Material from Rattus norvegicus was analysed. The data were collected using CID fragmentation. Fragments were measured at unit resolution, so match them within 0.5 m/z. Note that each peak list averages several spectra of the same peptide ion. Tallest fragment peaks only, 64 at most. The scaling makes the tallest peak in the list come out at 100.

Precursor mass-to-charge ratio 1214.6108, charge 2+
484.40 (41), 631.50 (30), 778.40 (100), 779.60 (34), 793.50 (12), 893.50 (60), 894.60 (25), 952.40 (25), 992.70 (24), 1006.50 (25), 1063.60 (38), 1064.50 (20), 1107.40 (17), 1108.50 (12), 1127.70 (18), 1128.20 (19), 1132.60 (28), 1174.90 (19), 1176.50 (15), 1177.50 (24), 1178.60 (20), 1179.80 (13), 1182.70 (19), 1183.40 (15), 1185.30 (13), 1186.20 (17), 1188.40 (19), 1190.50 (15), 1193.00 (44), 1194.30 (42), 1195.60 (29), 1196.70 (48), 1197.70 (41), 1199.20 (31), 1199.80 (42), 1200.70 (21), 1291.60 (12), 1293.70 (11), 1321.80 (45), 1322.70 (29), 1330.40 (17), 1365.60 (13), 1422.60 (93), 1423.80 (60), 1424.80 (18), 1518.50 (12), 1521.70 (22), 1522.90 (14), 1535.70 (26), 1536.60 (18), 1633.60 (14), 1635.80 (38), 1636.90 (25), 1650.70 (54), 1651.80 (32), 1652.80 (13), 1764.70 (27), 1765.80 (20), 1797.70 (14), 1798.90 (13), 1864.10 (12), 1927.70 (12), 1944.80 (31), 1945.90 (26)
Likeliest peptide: SSKDFVENVTSGNAVDFFPVLR (prob. 0.99)
Molecular formula: C109H166N28O35 | Share of listed intensity explained: 63% | Species: Rattus norvegicus | Residues the ladder does not order: S1-F5, G12-N13, P19-R22
Fragment ions:
484.40 41 y4
631.50 30 y5
778.40 100 y6
779.60 34 y6 isotope
793.50 12 b7
893.50 60 y7
894.60 25 y7 isotope
952.40 25 n/a
992.70 24 y8
1006.50 25 b9
1063.60 38 y9
1064.50 20 y9 isotope
1107.40 17 b10
1108.50 12 b10 isotope
1127.70 18 y20(2+) or b21(2+)
1128.20 19 n/a
1132.60 28 n/a
1174.90 19 n/a
1176.50 15 b11-H2O
1177.50 24 y10 or b11-NH3
1178.60 20 n/a
1179.80 13 n/a
1182.70 19 n/a
1183.40 15 n/a
1185.30 13 n/a
1186.20 17 n/a
1188.40 19 n/a
1190.50 15 n/a
1193.00 44 n/a
1194.30 42 b11
1195.60 29 n/a
1196.70 48 n/a
1197.70 41 n/a
1199.20 31 n/a
1199.80 42 n/a
1200.70 21 n/a
1291.60 12 n/a
1293.70 11 n/a
1321.80 45 y12
1322.70 29 y12 isotope
1330.40 17 n/a
1365.60 13 b13
1422.60 93 y13
1423.80 60 n/a
1424.80 18 n/a
1518.50 12 n/a
1521.70 22 y14
1522.90 14 n/a
1535.70 26 b15
1536.60 18 b15 isotope
1633.60 14 b16-NH3
1635.80 38 y15
1636.90 25 y15 isotope
1650.70 54 b16
1651.80 32 b16 isotope
1652.80 13 n/a
1764.70 27 y16
1765.80 20 y16 isotope
1797.70 14 b17
1798.90 13 n/a
1864.10 12 y17
1927.70 12 b18-NH3
1944.80 31 b18
1945.90 26 b18 isotope